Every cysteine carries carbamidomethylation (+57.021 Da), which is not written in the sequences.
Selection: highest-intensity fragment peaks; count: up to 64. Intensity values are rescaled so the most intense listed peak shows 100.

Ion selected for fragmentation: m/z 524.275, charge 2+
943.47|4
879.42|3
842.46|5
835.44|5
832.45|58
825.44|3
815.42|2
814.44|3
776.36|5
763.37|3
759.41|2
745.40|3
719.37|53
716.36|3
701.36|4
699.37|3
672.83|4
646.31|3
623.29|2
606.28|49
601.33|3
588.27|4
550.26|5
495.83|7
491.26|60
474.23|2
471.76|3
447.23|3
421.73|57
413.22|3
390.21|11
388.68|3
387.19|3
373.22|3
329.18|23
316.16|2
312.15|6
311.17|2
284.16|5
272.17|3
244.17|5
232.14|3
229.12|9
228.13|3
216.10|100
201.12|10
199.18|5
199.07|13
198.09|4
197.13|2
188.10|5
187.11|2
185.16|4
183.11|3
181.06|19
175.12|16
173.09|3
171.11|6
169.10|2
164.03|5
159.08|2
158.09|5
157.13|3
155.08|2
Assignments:
y1 +R: 175.12
y2 +G: 232.14
y4 +GT: 390.21
y5 +T: 491.26
y6 +D: 606.28
y7 +L: 719.37
y8 +L: 832.45
b2 +SQ: 216.10
b3 +L: 329.18
y1-NH3: 158.09
y3-NH3: 316.16
y5-NH3: 474.23
y6-H2O: 588.27
y7-H2O: 701.36
y8-H2O: 814.44
y8-NH3: 815.42
y9-H2O++: 471.76
b2-H2O: 198.09
b2-NH3: 199.07
b3-H2O: 311.17
b3-NH3: 312.15
a2: 188.10
int(TG): 159.08
int(LD-CO): 201.12
int(LD): 229.12
Match: SQLLDTGTGR, very high, 99%
Modified residues: none
Backbone bonds with an ion: 7 of 9
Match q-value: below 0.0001
Source protein: Metallo-beta-lactamase domain-containing protein (SPO2743, Q5LPV6)
Species: Ruegeria pomeroyi
Measured neutral mass: 1046.535 Da
Stretches of unproven order: S1-Q2, G7-T8

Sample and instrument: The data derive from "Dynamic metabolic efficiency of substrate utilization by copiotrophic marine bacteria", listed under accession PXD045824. Species in the dataset: Alteromonas macleodii and Ruegeria pomeroyi DSS-3. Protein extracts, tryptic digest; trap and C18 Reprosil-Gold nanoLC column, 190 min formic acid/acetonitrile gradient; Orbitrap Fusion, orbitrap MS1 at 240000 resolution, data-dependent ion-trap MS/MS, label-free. The digestion used trypsin. The experiment used Orbitrap Fusion as its mass spectrometer.